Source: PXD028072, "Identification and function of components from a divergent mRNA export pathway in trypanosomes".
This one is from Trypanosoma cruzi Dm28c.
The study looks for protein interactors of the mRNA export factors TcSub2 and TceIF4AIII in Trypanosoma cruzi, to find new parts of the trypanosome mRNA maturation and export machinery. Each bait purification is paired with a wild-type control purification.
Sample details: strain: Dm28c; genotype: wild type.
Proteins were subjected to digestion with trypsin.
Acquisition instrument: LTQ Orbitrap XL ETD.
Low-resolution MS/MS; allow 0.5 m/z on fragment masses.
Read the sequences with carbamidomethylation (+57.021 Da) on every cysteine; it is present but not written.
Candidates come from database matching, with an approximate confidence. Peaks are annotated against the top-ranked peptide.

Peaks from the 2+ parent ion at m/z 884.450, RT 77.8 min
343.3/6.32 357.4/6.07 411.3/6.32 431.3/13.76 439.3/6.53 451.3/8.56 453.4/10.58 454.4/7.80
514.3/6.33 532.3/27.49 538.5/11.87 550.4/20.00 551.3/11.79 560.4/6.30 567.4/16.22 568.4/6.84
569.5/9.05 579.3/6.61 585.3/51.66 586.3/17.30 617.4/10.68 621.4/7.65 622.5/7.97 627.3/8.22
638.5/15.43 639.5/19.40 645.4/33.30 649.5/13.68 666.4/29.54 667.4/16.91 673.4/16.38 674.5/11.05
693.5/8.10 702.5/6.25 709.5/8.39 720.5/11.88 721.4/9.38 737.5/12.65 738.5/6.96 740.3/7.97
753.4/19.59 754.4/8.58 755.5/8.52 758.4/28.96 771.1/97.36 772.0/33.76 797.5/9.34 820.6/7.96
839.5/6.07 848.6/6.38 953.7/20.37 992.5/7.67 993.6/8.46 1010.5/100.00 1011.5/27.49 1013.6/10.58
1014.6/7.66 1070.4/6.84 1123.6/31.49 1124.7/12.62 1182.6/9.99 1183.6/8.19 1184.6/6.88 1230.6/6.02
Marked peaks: 1010.5 y9+; 645.4 b5+; 1123.6 y10+; 758.4 b6+; 532.3 b4+; 1011.5 y9+ 13C; 953.7 y8+; 753.4 y6+; 639.5 y5+; 1124.7 y10+ 13C; 538.5 y4+; 617.4 a5+; 797.5 b7-H2O+; 754.4 y6+ 13C; 451.3 y3+; 993.6 y9-NH3+; 627.3 b5-H2O+; 622.5 y5-NH3+; 740.3 b6-H2O+; 992.5 y9-H2O+; 621.4 y5-H2O+; 514.3 b4-H2O+; 1230.6 b11+
Leading candidate: [+42.0106]-LFNDLLGAENTSLYR - weak, 50%; none of these - weak, 50%
Measured neutral mass: 1766.885 Da